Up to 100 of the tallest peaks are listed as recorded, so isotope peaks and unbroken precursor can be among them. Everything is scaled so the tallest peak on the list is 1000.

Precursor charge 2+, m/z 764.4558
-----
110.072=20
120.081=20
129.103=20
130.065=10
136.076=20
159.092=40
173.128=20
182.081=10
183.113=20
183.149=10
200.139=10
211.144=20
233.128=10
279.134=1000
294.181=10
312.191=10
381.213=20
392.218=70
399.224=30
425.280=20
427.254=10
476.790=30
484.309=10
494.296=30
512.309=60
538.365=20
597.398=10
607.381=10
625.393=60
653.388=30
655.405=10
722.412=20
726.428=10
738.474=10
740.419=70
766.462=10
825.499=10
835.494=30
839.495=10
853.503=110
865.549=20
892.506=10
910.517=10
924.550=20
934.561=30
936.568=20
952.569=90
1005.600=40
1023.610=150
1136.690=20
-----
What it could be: {"SPLTLIDLVAILPY": "99%"}
Theoretical neutral mass: 1526.8960 Da; Matched intensity: 83%; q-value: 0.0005; Source protein: Voltage-gated potassium channel regulatory subunit KCNG1 (Kcng1, A2BDX4); Residues: 299-312; Observed mass: 1526.897 Da; Cleavage: one end was not made by the enzyme; Order taken from the database: S1-T4
Identified fragments: 136.076 imm Y, 182.081 y1, 183.149 internal-PL-CO, 211.144 internal-PL, 279.134 y2, 294.181 internal-PLT-H2O, 312.191 internal-PLT, 381.213 b4-H2O, 392.218 y3, 399.224 b4, 494.296 b5-H2O, 512.309 b5, 597.398 a6, 607.381 b6-H2O, 625.393 b6, 653.388 internal-PLTLID, 722.412 b7-H2O, 740.419 b7, 835.494 b8-H2O, 853.503 b8, 934.561 b9-H2O, 952.569 b9, 1005.600 b10-H2O, 1023.610 b10, 1136.690 b11

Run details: The sample originates from Mus musculus. Sample details: material: brain. The digestion used trypsin. The data come from Q Exactive.